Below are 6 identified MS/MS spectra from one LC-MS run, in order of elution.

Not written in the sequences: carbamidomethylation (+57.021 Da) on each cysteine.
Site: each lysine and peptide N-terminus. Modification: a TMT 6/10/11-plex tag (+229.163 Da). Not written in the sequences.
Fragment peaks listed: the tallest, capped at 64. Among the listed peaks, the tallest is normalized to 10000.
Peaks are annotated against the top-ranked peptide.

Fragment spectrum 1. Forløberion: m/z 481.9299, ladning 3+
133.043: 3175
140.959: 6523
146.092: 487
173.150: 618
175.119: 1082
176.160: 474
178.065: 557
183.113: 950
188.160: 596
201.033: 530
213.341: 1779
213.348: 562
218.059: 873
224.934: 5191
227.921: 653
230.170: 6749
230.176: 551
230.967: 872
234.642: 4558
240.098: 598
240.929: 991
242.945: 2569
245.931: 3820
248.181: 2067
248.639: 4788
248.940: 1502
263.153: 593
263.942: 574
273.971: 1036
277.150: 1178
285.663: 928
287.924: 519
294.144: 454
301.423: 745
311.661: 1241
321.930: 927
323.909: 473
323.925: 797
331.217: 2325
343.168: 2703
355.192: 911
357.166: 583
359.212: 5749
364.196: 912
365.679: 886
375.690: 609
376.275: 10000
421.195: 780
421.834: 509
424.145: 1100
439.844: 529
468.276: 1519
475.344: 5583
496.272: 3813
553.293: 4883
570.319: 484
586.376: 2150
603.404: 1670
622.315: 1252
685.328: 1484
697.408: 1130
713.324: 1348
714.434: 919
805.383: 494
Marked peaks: 376.275 [y1 +K]; 475.344 [y2 +V]; 603.404 [y3 +Q]; 359.212 [b1 +E]; 496.272 [b2 +H]; 248.639 [b2 2+]; 553.293 [b3 +G]; 277.150 [b3 2+]; 713.324 [b4 +C]; 357.166 [b4 2+]; 421.195 [b5 2+ +Q]; 586.376 [y3-NH3]; 714.434 [y4-NH3]; 331.217 [a1]; 468.276 [a2]; 685.328 [a4]; 218.059 [GC internal]; 133.043 [C(cam) immonium]; 230.170 [whole tag]
Peptide call: EHGCQQVK
Match confidence: very strong
Competing matches: none found
Taxon: Mus musculus

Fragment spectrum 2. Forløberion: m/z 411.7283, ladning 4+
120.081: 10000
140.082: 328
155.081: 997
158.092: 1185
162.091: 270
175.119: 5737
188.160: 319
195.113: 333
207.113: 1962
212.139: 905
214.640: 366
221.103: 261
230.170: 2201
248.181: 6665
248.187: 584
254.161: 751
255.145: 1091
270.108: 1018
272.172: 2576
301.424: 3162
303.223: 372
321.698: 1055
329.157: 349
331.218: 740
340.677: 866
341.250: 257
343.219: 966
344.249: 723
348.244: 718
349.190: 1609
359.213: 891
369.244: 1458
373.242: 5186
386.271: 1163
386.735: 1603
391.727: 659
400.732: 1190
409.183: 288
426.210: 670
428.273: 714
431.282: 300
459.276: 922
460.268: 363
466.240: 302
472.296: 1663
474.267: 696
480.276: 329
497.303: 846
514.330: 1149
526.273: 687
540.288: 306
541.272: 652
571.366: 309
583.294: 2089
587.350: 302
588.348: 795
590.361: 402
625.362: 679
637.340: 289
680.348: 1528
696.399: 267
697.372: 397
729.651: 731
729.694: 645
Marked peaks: 175.119 [y1 +R]; 272.172 [y2 +P]; 428.273 [y3 +R]; 214.640 [y3 2+]; 697.372 [y6 +PGD]; 349.190 [y6 2+]; 466.240 [y8 2+ +SF]; 386.271 [b1 +R]; 514.330 [b2 +Q]; 321.698 [b3 2+ +Q]; 400.732 [b5 2+ +AS]; 474.267 [b6 2+ +F]; 158.092 [y1-NH3]; 254.161 [y2-H2O]; 255.145 [y2-NH3]; 526.273 [y4-NH3]; 583.294 [y5-NH3]; 680.348 [y6-NH3]; 340.677 [y6-NH3 2+]; 497.303 [b2-NH3]; 625.362 [b3-NH3]; 696.399 [b4-NH3]; 391.727 [b5-H2O 2+]; 155.081 [PG internal]; 270.108 [PGD internal]; 329.157 [GDR internal]; 426.210 [PGDR internal]; 120.081 [F immonium]; 230.170 [whole tag]
Peptide call: RQQASFPGDRPR
Match confidence: very strong
Competing matches: none found
Taxon: Mus musculus

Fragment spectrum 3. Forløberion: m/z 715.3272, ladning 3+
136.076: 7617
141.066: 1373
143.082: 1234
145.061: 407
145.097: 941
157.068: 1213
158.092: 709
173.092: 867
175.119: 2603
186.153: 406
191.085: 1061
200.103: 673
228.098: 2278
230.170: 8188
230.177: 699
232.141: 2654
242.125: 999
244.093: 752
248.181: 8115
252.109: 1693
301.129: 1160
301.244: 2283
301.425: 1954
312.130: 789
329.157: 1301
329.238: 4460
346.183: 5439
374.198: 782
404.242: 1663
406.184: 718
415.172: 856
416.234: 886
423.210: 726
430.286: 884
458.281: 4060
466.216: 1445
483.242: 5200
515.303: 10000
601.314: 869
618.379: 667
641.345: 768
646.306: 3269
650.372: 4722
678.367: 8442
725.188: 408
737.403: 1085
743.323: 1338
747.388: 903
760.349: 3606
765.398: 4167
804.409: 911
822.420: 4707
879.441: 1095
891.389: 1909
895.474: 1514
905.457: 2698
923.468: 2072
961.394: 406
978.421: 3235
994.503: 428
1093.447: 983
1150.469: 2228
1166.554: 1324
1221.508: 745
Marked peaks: 175.119 [y1 +R]; 232.141 [y2 +G]; 346.183 [y3 +N]; 483.242 [y4 +H]; 242.125 [y4 2+]; 646.306 [y5 +Y]; 760.349 [y6 +N]; 891.389 [y7 +M]; 978.421 [y8 +S]; 1093.447 [y9 +D]; 1150.469 [y10 +G]; 1221.508 [y11 +A]; 329.238 [b1 +V]; 458.281 [b2 +E]; 515.303 [b3 +G]; 678.367 [b4 +Y]; 765.398 [b5 +S]; 822.420 [b6 +G]; 923.468 [b7 +T]; 994.503 [b8 +A]; 1166.554 [b10 +GD]; 158.092 [y1-NH3]; 329.157 [y3-NH3]; 466.216 [y4-NH3]; 743.323 [y6-NH3]; 961.394 [y8-NH3]; 747.388 [b5-H2O]; 804.409 [b6-H2O]; 905.457 [b7-H2O]; 301.244 [a1]; 430.286 [a2]; 650.372 [a4]; 737.403 [a5]; 895.474 [a7]; 145.061 [SG internal]; 145.097 [TA-CO internal]; 173.092 [TA internal]; 244.093 [AGD internal]; 252.109 [HN internal]; 301.129 [YH internal]; 415.172 [NYH internal]; 136.076 [Y immonium]; 230.170 [whole tag]
Peptide call: VEGYSGTAGDSMNYHNGR
Match confidence: very strong
Competing matches: none found
Taxon: Mus musculus

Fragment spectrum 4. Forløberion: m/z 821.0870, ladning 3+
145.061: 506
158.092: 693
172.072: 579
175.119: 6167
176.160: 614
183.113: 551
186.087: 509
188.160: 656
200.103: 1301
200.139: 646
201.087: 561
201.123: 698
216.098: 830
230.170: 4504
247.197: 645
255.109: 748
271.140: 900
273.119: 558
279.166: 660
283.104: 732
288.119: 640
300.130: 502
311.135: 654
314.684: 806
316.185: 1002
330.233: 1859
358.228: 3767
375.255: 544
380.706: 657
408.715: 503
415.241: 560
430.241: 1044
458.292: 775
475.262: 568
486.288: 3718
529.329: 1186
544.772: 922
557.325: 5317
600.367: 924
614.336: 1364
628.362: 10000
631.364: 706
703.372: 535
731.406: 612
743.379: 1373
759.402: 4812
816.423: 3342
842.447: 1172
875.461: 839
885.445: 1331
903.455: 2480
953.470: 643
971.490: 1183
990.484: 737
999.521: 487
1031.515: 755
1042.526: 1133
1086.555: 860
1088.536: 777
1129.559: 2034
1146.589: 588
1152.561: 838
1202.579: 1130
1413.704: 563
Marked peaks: 175.119 [y1 +R]; 631.364 [y5]; 316.185 [y5 2+]; 380.706 [y6 2+ +E]; 430.241 [y7 2+ +V]; 1146.589 [y10 +SAE]; 358.228 [b1 +Q]; 486.288 [b2 +Q]; 557.325 [b3 +A]; 628.362 [b4 +A]; 759.402 [b5 +M]; 816.423 [b6 +G]; 903.455 [b7 +S]; 1031.515 [b8 +Q]; 1088.536 [b9 +G]; 1202.579 [b10 +N]; 158.092 [y1-NH3]; 415.241 [y3-NH3]; 614.336 [y5-NH3]; 743.379 [y6-NH3]; 842.447 [y7-NH3]; 971.490 [y8-NH3]; 1042.526 [y9-NH3]; 1129.559 [y10-NH3]; 1413.704 [y13-NH3]; 885.445 [b7-H2O]; 330.233 [a1]; 458.292 [a2]; 529.329 [a3]; 600.367 [a4]; 731.406 [a5]; 875.461 [a7]; 145.061 [GS internal]; 172.072 [GN internal]; 183.113 [LS-H2O internal]; 186.087 [QG internal]; 200.103 [QA internal]; 201.087 [AE internal]; 201.123 [LS internal]; 216.098 [SQ internal]; 255.109 [GSQ-H2O internal]; 271.140 [QAA internal]; 273.119 [GSQ internal]; 288.119 [SAE internal]; 300.130 [QGN internal]; 230.170 [whole tag]
Peptide call: QQAAMGSQGNLSAEVEQATRR
Match confidence: very strong
Competing matches: none found
Taxon: Mus musculus

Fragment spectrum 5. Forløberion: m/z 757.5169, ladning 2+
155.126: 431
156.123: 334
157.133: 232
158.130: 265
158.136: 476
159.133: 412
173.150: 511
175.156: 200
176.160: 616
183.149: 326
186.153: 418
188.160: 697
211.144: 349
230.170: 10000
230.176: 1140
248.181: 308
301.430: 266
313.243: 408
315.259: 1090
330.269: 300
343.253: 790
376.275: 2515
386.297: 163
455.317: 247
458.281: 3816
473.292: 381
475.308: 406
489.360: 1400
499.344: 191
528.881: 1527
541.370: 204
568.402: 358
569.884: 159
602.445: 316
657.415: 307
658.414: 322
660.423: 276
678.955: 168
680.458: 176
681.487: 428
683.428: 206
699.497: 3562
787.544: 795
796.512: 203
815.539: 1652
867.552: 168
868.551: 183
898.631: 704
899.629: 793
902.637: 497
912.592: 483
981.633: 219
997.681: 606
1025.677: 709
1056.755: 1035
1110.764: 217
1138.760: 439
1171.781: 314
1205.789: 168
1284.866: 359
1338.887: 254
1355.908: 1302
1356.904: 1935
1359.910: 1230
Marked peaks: 376.275 [y1 +K]; 489.360 [y2 +L]; 602.445 [y3 +I]; 699.497 [y4 +P]; 1056.755 [y5 +K]; 528.881 [y5 2+]; 1171.781 [y6 +D]; 343.253 [b1 +I]; 458.281 [b2 +D]; 815.539 [b3 +K]; 912.592 [b4 +P]; 1025.677 [b5 +I]; 1138.760 [b6 +L]; 569.884 [b6 2+]; 681.487 [y4-H2O]; 315.259 [a1]; 787.544 [a3]; 997.681 [a5]; 1110.764 [a6]; 183.149 [PI-CO internal]; 211.144 [PI internal]; 455.317 [KP internal]; 473.292 [DK internal]; 568.402 [KPI internal]; 683.428 [DKPI internal]; 230.170 [whole tag]
Peptide call: IDKPILK
Match confidence: very strong
Competing matches: none found
Taxon: Mus musculus

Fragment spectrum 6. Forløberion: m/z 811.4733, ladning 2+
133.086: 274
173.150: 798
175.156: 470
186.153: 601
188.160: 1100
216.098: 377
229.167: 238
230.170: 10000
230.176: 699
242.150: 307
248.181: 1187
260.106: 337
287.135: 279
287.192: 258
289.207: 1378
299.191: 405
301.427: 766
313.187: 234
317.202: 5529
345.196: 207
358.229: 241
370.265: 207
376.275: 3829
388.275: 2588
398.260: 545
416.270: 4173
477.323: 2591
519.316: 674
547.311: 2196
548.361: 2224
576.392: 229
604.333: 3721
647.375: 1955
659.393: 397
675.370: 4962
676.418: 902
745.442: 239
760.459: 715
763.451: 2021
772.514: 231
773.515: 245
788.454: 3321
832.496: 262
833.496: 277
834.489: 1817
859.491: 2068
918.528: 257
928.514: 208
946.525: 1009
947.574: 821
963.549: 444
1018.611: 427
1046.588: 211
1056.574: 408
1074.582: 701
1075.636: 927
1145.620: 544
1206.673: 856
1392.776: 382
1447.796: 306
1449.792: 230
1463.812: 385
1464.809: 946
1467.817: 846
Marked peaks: 376.275 [y1 +K]; 477.323 [y2 +T]; 548.361 [y3 +A]; 676.418 [y4 +Q]; 763.451 [y5 +S]; 834.489 [y6 +A]; 947.574 [y7 +L]; 1018.611 [y8 +A]; 1075.636 [y9 +G]; 1206.673 [y10 +M]; 317.202 [b1 +S]; 416.270 [b2 +V]; 547.311 [b3 +M]; 604.333 [b4 +G]; 675.370 [b5 +A]; 788.454 [b6 +L]; 859.491 [b7 +A]; 946.525 [b8 +S]; 1074.582 [b9 +Q]; 1145.620 [b10 +A]; 659.393 [y4-NH3]; 745.442 [y5-H2O]; 398.260 [b2-H2O]; 928.514 [b8-H2O]; 1056.574 [b9-H2O]; 289.207 [a1]; 388.275 [a2]; 519.316 [a3]; 647.375 [a5]; 760.459 [a6]; 918.528 [a8]; 1046.588 [a9]; 216.098 [SQ internal]; 242.150 [GAL internal]; 260.106 [MGA internal]; 287.135 [ASQ internal]; 313.187 [GALA internal]; 230.170 [whole tag]
Peptide call: SVMGALASQATK
Match confidence: very strong
Competing matches: none found
Taxon: Mus musculus

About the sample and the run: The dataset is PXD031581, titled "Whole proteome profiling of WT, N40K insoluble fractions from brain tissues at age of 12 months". The sample material stems from Mus musculus. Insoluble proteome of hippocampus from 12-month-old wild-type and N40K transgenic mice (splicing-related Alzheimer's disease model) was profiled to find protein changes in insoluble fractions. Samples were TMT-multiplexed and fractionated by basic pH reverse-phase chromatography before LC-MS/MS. Sample conditions: run type: fraction series; material: hippocampus; time: 12 months of age; extract: RIPA-insoluble fraction (8 M urea, 2% SDS); tmt mix: wild type and N40K transgenic; fraction: 30. Enzyme used for proteolysis: trypsin. Instrument: Q Exactive HF; fragmentation: HCD.